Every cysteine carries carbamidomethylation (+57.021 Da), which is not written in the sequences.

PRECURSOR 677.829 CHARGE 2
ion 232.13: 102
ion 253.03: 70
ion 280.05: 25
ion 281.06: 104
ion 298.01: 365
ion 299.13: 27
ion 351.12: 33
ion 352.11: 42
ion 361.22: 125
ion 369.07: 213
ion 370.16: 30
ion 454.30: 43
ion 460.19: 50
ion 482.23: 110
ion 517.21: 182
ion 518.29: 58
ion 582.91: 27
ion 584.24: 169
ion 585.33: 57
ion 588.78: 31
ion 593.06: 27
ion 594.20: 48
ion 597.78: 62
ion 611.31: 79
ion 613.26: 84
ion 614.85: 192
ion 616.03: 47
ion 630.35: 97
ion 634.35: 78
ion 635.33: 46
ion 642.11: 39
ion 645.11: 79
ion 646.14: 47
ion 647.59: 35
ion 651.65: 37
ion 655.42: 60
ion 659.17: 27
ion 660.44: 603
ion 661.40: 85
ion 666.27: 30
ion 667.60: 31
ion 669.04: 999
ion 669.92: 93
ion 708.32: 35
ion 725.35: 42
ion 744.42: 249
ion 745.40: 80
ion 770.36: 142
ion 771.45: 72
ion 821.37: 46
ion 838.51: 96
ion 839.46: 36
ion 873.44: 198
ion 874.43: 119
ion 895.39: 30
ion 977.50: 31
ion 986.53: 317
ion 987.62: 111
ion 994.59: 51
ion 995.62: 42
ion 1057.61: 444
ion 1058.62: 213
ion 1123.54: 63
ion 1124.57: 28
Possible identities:
1. CHALENLGVEGR | 99%
Modified residues: only the fixed ones; Formula: C55H91N19O19S; Monoisotopic mass: 1353.6459 Da; Backbone bonds with an ion: 10 of 11; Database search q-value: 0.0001; Protein match: Uncharacterized protein (Tb06.4M18.770, Q584S1); Position in protein: 394-405; Protein's organism: Trypanosoma brucei; Residues whose order the peaks leave open: G11-R12
Identified fragments: precursor-H2O++ (669.04) | y10 (1057.61) | b2 (298.01) | y9 (986.53) | y7 (744.42) | b3 (369.07) | y10 M+1 (1058.62) | y8 (873.44) | y5 (517.21) | y3 (361.22) | y8 M+1 (874.43) | y9 M+1 (987.62) | b4 (482.23) | b2-NH3 (281.06) | y2 (232.13) | y6 (630.35) | b7 (838.51) | y6-NH3 (613.26) | y7 M+1 (745.40) | b5 (611.31) | b10 (1123.54) | y11++ (597.78) | y5 M+1 (518.29) | b9 (994.59) | y4 (460.19) | b7-NH3 (821.37) | a4 (454.30) | b6 (725.35) | b7 M+1 (839.46) | b6-NH3 (708.32) | b3-H2O (351.12) | b9-NH3 (977.50) | b3 M+1 (370.16) | b8 (895.39) | b10 M+1 (1124.57) | b2-H2O (280.05)

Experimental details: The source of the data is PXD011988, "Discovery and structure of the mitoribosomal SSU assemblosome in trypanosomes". Organism of origin: Trypanosoma brucei brucei TREU927. Sample conditions: strain: TREU927; material: affinity-purified mitoribosomal small subunit assembly intermediate. Proteins were subjected to digestion with trypsin. These spectra were measured on LTQ Orbitrap Elite. Fragment m/z values are accurate only to about 0.5.